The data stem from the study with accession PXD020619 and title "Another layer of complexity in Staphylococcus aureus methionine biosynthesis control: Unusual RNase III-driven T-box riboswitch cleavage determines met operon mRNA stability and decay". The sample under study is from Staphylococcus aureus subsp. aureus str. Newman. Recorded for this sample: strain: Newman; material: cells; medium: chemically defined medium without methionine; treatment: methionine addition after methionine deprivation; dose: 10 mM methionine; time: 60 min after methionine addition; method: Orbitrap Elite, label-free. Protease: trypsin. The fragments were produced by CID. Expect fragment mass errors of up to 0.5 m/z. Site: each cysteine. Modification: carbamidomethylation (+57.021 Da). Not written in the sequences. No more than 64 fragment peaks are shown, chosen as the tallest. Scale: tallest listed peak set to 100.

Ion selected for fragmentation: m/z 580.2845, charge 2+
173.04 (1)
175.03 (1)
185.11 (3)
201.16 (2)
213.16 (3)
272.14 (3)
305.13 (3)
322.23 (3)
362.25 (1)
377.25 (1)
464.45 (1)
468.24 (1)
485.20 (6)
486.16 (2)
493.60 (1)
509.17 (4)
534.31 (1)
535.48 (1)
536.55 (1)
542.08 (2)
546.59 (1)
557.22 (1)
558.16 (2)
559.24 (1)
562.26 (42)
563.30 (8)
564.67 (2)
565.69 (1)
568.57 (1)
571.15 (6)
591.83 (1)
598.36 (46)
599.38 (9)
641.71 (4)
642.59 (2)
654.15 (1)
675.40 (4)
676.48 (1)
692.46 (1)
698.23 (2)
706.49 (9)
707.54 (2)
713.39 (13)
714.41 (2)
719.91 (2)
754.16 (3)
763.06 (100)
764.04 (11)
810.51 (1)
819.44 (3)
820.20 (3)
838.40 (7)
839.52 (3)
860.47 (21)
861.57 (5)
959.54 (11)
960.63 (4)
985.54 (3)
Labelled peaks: none
Top hit: unassigned
Precursor neutral mass: 1158.554 Da